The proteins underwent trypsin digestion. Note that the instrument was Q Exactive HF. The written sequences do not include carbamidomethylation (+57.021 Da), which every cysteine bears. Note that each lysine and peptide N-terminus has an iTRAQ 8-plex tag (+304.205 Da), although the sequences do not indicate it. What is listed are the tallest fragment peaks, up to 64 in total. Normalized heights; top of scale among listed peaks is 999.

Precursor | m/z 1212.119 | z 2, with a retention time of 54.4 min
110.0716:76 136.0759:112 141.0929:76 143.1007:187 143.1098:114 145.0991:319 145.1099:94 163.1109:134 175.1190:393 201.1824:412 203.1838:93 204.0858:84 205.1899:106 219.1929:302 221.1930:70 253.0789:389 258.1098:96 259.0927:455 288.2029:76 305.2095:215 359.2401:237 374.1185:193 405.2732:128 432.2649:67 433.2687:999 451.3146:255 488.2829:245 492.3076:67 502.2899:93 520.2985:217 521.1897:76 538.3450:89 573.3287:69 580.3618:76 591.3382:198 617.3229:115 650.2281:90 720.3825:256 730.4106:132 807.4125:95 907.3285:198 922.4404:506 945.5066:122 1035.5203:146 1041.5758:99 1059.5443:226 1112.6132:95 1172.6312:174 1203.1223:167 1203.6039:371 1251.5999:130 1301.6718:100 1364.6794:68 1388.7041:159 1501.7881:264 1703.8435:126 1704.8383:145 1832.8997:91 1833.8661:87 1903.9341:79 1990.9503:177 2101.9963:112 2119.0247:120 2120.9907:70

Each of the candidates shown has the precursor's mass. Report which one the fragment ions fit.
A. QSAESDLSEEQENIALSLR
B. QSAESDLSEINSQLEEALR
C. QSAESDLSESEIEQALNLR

B, sequence QSAESDLSEINSQLEEALR.

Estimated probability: 99%
Ion assignments:
mz,ion
175.12,y1
259.09,int. EE
288.20,y2
359.24,y3
405.27,a1
433.27,b1
488.28,y4
492.31,a2
502.29,b2-H2O
520.30,b2
573.33,b3-H2O
591.34,b3
617.32,y5
720.38,b4
730.41,y6
807.41,b5
922.44,b6
945.51,y8
1035.52,b7
1059.54,y9
1172.63,y10
1203.12,prec-H2O(2+)
1203.60,prec-NH3(2+)
1251.60,b9
1301.67,y11
1364.68,b10
1388.70,y12
1501.79,y13
1703.84,y15
1704.84,y15 M+1
1832.90,y16
1903.93,y17
1990.95,y18
2119.02,b17-NH3